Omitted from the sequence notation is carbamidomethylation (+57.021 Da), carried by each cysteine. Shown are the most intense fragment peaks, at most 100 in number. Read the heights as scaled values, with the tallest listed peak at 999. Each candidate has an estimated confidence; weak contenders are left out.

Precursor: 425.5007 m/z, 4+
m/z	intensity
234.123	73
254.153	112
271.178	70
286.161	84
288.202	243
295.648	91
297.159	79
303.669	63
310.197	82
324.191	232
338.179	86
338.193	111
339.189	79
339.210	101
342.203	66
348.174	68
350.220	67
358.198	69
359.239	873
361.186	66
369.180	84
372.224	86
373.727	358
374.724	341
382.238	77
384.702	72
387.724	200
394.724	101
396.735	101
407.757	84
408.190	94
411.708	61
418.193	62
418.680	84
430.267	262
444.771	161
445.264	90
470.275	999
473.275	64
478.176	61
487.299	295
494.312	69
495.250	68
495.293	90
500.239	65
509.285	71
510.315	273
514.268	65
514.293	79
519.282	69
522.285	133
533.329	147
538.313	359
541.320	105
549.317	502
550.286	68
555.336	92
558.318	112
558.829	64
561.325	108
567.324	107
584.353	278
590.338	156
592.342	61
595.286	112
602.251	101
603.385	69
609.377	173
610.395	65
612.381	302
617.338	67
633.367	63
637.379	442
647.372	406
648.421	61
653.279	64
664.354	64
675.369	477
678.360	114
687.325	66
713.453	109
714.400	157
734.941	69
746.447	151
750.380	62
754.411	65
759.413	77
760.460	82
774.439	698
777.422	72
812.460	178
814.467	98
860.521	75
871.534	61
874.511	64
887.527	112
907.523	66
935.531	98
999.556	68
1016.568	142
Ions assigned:
mz,ion
288.202,y2 +LR
359.239,y3 +A
487.299,y4 +Q
584.353,y5 +P
812.460,y7 +VE
372.224,y13^4
637.379,b6
774.439,b7 +H
387.724,b7^2
887.527,b8 +L
558.318,b10^2 +VE
271.178,y2-NH3
470.275,y4-NH3
567.324,y5-NH3
907.523,y8-H2O
549.317,b10-H2O^2
754.411,b14-NH3^2
746.447,a7
297.159,internal-PQA
324.191,internal-LVE-H2O
342.203,internal-LVE
350.220,internal-HLV
Peptide: VNGRPLHLVEPQALR
Confidence: very strong
Modified residues: none
Chemical formula: C75H127N25O20
Theoretical neutral mass: 1697.9689 Da
Bonds covered: 8 of 14
Neutral mass: 1697.974 Da
Residues the ladder does not order: V1-N2, G3-L6, V9-E10, L14-R15

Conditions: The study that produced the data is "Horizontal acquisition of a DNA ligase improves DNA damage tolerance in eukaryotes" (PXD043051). Derived from Adineta vaga. Sample conditions: material: whole animal soluble protein extract. Enzyme used for proteolysis: trypsin. Spectrometer: timsTOF Pro.